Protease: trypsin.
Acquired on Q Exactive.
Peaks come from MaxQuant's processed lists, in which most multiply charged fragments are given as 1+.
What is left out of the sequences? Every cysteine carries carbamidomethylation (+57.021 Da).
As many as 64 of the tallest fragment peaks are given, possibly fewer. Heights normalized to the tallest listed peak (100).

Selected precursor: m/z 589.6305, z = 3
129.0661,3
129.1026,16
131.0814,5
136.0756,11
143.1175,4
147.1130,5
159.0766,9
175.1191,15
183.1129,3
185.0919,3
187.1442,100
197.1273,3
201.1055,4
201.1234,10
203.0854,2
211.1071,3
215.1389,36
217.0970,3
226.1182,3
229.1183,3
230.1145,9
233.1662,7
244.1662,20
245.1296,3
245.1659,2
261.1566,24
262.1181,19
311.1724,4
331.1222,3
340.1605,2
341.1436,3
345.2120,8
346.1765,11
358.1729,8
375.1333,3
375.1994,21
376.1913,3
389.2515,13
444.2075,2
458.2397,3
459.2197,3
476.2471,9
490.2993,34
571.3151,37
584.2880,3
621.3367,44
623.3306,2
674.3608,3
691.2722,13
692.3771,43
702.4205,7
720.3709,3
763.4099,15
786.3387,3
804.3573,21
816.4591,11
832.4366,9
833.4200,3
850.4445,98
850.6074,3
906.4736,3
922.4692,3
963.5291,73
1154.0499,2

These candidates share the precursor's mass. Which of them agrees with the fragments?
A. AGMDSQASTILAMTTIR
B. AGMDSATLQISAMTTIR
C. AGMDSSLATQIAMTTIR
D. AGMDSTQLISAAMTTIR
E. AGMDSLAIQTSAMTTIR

Final answer: D, AGMDSTQLISAAMTTIR. Matched b and y ions by option: 8 for A, 8 for B, 8 for C, 13 for D and 8 for E.

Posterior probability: 0.99
Matched peaks:
129.0661 b2
131.0814 int SA-28
159.0766 int SA
175.1191 y1
183.1129 int IS-18
187.1442 int TI-28
197.1273 int TI-18
201.1234 int IS
203.0854 int AM
215.1389 int TI
230.1145 int TQ
311.1724 y5(2+)
375.1333 b4
389.2515 y3
490.2993 y4
621.3367 y5
674.3608 y6-18
691.2722 b7
692.3771 y6
763.4099 y7
786.3387 b8-18
804.3573 b8
832.4366 y8-18
833.4200 y8-17
850.4445 y8
963.5291 y9